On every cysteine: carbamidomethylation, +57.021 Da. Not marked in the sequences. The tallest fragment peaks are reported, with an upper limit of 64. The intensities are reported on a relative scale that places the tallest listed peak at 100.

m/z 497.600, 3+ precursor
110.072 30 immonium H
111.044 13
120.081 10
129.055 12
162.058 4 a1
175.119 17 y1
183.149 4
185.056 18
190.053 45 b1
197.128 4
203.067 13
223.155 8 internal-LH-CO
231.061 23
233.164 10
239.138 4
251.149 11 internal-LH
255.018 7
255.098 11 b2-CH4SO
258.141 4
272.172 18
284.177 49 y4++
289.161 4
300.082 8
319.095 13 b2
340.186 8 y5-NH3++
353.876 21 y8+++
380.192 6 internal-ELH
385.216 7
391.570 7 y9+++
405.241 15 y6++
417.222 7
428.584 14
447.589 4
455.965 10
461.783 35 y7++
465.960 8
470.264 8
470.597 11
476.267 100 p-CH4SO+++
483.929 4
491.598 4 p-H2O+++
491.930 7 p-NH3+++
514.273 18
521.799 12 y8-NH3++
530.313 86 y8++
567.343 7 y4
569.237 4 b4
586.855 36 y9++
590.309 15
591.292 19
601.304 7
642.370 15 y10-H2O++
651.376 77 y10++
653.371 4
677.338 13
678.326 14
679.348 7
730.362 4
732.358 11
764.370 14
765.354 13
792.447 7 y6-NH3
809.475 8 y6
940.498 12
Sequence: [+42.0106]-M[+15.9949]ELHILEHRVR
Match confidence: high, 99%
Modified residues: acetylation on the N-terminus and oxidation on M1
Cleavages seen: 7 of 10
Taxon: Homo sapiens
Precursor neutral mass: 1489.778 Da
Stretches of unproven order: L6-E7, H8-V10

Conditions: organism=Homo sapiens. The peptides come from proteins digested with trypsin. The fragments were produced by HCD.